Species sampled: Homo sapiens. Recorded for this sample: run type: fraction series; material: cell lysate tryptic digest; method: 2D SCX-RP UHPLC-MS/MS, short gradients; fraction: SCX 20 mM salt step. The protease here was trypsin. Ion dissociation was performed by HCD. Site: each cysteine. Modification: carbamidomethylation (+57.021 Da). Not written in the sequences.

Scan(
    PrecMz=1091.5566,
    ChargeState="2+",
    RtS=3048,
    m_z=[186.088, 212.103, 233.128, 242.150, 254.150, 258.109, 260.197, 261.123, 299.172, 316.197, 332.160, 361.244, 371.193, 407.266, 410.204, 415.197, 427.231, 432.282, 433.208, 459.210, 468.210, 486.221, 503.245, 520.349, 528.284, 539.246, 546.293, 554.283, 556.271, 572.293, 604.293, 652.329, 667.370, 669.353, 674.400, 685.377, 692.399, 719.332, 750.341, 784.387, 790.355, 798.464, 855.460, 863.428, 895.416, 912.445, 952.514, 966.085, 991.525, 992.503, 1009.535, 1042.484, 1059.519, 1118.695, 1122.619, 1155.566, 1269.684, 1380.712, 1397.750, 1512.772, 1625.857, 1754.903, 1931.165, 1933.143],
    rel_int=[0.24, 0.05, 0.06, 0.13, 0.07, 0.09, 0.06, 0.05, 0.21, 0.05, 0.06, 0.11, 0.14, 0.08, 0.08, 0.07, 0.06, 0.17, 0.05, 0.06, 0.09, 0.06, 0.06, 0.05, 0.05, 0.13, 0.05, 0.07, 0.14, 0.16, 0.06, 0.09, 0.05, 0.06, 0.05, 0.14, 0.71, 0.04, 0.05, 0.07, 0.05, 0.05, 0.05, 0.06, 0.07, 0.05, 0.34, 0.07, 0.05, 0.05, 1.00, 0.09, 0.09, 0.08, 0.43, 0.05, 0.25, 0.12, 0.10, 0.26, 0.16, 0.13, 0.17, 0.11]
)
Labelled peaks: 186.088: b2, 233.128: internal PY-CO, 242.150: internal LQ, 258.109: internal QE, 260.197: y2, 261.123: internal PY, 299.172: b3, 332.160: internal PYA, 361.244: y3, 371.193: internal LQE, 410.204: b4-NH3, 415.197: internal GPYP, 427.231: b4, 432.282: y4, 433.208: internal PYAT, 486.221: internal QELD, 539.246: b5-NH3, 546.293: internal PYATL, 556.271: b5, 652.329: b6-NH3, 669.353: b6, 692.399: y6, 784.387: b7, 855.460: y7, 895.416: b8-NH3, 912.445: b8, 952.514: y8, 991.525: y9-H2O, 992.503: y9-NH3, 1009.535: y9, 1042.484: b9-NH3, 1059.519: b9, 1122.619: y10, 1155.566: b10-NH3, 1269.684: y11, 1380.712: y12-NH3, 1397.750: y12, 1512.772: y13, 1625.857: y14, 1754.903: y15
Top hit: ANLQELDQFLGPYPYATLK selected as M+1
Match probability: 90%
Protein's organism: Homo sapiens | Neutral mass: 2181.099 Da (M+1 peak) | Stretches of unproven order: A1-N2, P14-Y15, L18-K19